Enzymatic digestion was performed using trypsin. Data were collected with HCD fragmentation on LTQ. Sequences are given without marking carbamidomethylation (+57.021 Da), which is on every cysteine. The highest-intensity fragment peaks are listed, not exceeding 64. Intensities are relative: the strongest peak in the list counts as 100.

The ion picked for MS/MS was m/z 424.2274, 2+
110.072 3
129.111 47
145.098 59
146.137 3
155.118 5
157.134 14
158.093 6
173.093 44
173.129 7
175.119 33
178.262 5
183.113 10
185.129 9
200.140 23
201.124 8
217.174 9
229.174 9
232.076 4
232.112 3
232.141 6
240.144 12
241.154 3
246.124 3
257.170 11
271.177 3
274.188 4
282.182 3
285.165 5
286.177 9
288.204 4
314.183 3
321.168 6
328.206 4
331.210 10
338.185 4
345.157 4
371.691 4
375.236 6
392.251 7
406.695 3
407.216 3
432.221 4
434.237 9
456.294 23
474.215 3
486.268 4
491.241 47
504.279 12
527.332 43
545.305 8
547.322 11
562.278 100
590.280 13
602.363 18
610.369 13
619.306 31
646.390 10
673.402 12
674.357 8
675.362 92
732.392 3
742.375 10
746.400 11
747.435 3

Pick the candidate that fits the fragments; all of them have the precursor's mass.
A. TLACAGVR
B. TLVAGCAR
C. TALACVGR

The answer is TALACVGR, option C. How many b and y ions does each candidate match? 6 for A, 3 for B and 11 for C.

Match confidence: 99%
Assignments: 145.098 is a2, 157.134 is internal-AL-28, 158.093 is y1-17, 173.093 is b2, 175.119 is y1, 185.129 is internal-AL, 232.076 is internal-AC, 232.141 is y2, 246.124 is y4^2, 286.177 is b3, 314.183 is y3-17, 331.210 is y3, 338.185 is y6^2, 345.157 is internal-LAC, 474.215 is y4-17, 491.241 is y4, 562.278 is y5, 675.362 is y6, 746.400 is y7